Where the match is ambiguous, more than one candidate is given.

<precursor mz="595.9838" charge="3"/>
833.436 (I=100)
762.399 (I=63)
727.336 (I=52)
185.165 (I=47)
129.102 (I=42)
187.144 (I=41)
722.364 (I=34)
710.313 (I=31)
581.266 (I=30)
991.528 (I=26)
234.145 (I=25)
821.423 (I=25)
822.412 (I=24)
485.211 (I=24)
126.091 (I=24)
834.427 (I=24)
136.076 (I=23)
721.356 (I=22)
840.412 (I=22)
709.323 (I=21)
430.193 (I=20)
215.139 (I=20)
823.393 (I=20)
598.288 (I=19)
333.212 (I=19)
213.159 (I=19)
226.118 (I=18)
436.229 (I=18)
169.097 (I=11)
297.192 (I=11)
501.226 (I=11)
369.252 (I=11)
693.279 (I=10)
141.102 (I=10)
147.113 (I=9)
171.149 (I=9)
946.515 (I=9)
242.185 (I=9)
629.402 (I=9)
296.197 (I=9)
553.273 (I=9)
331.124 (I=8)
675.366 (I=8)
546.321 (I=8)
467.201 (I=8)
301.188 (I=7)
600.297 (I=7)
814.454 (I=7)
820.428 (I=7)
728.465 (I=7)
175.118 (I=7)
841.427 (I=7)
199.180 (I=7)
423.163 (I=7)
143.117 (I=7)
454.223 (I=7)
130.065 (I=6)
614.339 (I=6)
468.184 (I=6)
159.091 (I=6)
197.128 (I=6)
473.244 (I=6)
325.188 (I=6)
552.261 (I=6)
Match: QQNNIELIASENVVSK
How sure: almost certain, 99%
Modifications: none
Chemical formula: C75H128N22O28
Calculated mass: 1784.9268 Da
Precursor error: +1.5 ppm
Share of listed intensity explained: 51%
Cleavages seen: 11 of 15
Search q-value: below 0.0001
Source protein: Serine hydroxymethyltransferase (glyA, Q8DU67)
Labelled peaks: 129.102: y1-H2O | 147.113: y1 | 234.145: y2 | 331.124: int SEN | 333.212: y3 | 430.193: int SENV | 467.201: b4-H2O | 468.184: b4-NH3 | 485.211: b4 | 546.321: y5 | 581.266: b5-NH3 | 598.288: b5 | 675.366: y6 | 709.323: b6-H2O | 710.313: b6-NH3 | 727.336: b6 | 762.399: y7 | 820.428: y15-H2O^2 | 822.412: b7-H2O | 823.393: b7-NH3 | 833.436: y8 | 840.412: b7 | 946.515: y9

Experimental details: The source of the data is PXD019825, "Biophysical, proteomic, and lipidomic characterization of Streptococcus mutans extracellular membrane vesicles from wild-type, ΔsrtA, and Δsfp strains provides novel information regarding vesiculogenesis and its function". Material from Streptococcus mutans serotype C was analysed. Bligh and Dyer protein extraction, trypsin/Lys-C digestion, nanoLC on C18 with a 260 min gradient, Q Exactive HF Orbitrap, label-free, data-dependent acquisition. Sample conditions: material: cytoplasmic membrane; medium: Terleckyj defined medium; genotype: sfp deletion. For digestion, trypsin was used. Spectra from Q Exactive HF.